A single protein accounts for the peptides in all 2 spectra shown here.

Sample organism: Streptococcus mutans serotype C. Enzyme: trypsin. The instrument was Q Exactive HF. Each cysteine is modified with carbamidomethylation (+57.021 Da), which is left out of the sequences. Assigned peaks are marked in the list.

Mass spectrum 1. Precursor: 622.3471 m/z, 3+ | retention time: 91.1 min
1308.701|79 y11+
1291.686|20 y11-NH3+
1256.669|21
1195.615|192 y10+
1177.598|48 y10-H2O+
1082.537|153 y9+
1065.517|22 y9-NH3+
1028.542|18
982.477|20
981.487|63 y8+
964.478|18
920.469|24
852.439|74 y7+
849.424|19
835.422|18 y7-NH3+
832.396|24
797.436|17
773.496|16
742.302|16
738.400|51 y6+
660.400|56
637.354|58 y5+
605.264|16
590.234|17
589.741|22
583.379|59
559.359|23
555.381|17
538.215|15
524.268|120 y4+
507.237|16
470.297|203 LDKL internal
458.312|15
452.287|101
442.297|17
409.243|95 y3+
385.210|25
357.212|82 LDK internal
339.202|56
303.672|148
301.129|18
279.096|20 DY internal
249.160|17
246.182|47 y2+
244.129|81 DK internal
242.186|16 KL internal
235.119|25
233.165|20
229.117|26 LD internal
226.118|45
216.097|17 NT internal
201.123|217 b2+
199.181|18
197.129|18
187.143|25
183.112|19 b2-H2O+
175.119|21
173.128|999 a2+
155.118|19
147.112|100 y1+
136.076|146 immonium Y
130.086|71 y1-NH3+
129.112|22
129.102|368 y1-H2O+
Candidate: TVLDKLLTENTIDYVK
ID confidence: confident

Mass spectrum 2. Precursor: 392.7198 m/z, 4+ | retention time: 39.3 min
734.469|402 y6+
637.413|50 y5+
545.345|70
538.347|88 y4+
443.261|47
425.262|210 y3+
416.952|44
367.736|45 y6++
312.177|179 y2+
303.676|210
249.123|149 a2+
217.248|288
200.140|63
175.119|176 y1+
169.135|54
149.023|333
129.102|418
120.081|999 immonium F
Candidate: FENLSDKPVILHR
ID confidence: confident

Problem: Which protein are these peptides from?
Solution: Alpha-galactosidase (aga, P27756).

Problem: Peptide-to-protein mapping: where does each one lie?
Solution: FENLSDKPVILHR (159-171), TVLDKLLTENTIDYVK (455-470).

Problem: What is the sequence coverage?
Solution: The coverage comes to 29 of 720 residues, or 4%.